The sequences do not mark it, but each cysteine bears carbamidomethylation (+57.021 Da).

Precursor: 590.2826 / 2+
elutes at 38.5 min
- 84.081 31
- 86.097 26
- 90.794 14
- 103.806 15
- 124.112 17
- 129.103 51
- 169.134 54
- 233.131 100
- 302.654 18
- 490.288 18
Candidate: M(ox)LDDQALTEK (uncertain, 60%) or none of these (uncertain, 40%)
Matched peaks:
84.081: immonium K-NH3
86.097: immonium L/I
129.103: y1-H2O
233.131: a2
490.288: y4

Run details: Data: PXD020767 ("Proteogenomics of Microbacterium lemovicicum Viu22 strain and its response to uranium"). Origin (species): Microbacterium sp. LEw-1055. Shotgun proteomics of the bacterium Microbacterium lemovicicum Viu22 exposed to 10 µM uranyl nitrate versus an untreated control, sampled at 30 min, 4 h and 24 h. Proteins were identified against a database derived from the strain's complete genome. Experimental condition: strain: Viu22. Proteolysis was carried out with trypsin. The data come from Q Exactive HF.